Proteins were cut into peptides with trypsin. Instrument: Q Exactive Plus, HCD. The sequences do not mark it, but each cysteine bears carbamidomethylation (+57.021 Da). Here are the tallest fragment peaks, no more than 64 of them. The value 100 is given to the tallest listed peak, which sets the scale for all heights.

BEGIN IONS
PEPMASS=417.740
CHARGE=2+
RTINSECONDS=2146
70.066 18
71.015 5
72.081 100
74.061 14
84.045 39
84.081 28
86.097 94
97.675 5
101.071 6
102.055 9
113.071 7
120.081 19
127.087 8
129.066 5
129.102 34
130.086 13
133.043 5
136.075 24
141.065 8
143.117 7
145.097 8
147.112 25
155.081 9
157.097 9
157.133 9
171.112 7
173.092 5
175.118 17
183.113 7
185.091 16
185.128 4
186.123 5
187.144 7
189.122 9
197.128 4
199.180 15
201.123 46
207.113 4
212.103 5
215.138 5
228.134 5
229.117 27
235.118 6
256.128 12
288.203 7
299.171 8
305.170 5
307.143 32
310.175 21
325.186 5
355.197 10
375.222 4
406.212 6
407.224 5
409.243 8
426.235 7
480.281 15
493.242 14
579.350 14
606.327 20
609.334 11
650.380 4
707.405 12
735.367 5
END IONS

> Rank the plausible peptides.
(+26)-TGAVAVYK (highly likely)

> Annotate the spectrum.
y1 147.112
y2 310.175
y3 409.243
y4 480.281
y5 579.350
y6 650.380
y7 707.405
b2 185.091
b3 256.128
b4 355.197
b5 426.235
y1-H2O 129.102
y1-NH3 130.086
a2 157.097
a3 228.134
internal-GAVA 299.171
immonium V 72.081
immonium T 74.061
immonium K-NH3 84.081
immonium Y 136.075

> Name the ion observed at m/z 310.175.
The signal at m/z 310.175 corresponds to y2, namely the last 2 residues (YK), charge 1+.

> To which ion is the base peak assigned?
Ion: immonium V. m/z: 72.081. Corresponds to the immonium ion of valine.